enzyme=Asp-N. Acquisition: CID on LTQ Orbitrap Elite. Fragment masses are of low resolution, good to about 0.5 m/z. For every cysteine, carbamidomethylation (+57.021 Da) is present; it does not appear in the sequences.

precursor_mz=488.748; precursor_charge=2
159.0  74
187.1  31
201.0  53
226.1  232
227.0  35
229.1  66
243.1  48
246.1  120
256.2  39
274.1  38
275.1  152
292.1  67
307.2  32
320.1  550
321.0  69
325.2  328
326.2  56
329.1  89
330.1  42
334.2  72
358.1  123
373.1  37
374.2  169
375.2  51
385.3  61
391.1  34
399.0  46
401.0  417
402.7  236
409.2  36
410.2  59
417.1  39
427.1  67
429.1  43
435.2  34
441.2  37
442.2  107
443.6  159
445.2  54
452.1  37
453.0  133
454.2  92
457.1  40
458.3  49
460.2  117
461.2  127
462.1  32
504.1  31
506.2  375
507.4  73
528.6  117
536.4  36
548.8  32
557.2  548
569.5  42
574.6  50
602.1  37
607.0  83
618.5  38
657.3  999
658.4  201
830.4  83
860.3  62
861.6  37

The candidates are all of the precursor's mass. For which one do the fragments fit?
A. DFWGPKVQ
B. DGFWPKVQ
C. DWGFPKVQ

Selected: B, DGFWPKVQ. Counting the matched b and y ions gives 7 for A, 9 for B and 6 for C.

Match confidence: secure
Marked peaks: 159.0 imm. W; 229.1 y2-NH3; 246.1 y2; 292.1 a3; 320.1 b3; 329.1 y5²⁺; 374.2 y3; 375.2 y3 13C; 402.7 y6²⁺; 506.2 b4; 657.3 y5; 658.4 y5 13C; 830.4 b7